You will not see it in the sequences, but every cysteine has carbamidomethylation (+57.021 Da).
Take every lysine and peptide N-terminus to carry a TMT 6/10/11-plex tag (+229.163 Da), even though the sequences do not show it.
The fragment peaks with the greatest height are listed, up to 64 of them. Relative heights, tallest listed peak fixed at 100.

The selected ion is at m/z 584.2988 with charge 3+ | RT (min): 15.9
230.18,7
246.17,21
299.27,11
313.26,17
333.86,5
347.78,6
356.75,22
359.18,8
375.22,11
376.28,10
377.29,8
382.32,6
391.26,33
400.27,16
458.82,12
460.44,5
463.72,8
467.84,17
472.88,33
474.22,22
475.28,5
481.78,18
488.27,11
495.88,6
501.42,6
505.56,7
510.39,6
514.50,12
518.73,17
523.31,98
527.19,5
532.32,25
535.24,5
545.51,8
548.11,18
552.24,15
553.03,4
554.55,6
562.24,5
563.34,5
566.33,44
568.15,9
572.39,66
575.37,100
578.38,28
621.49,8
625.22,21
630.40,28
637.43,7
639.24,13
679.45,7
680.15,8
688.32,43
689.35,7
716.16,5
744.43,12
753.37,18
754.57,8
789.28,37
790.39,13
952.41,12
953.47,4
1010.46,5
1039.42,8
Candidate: EEHSSYTLTVEAR 99%
Molecular formula: C72[13C]4H120N19[15N]O27
Share of listed intensity explained: 61%
Bonds covered: 11 of 12
From protein: Desmoglein-2 (DSG2, Q14126)
Residues: 230-242
Order not shown by the fragments: A12-R13
Peaks accounted for: 246.17 y2, 375.22 y3, 474.22 y4, 575.37 y5, 688.32 y6, 952.41 y8, 1039.42 y9, 359.18 b1, 488.27 b2, 625.22 b3, 313.26 b3++, 356.75 b4++, 400.27 b5++, 481.78 b6++, 532.32 b7++, 639.24 b9++, 753.37 b11++, 467.84 y8-H2O++, 472.88 b6-H2O++, 523.31 b7-H2O++, 630.40 b9-H2O++, 744.43 b11-H2O++, 789.28 y7 or b12++, 578.38 precursor-H2O+++, 475.28 y4 iso1, 689.35 y6 iso1, 953.47 y8 iso1

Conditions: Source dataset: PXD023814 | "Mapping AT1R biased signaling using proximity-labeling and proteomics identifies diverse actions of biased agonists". Species of origin: Homo sapiens. The sample: material: cells (streptavidin-enriched proximity-labeled proteins); genotype: doxycycline-inducible AT1R-APEX overexpression; extract: biotin-streptavidin enrichment; method: TMT multiplexed labeling, Orbitrap. The peptides come from proteins digested with trypsin. Fragmented using CID. Fragment m/z values are accurate only to about 0.5.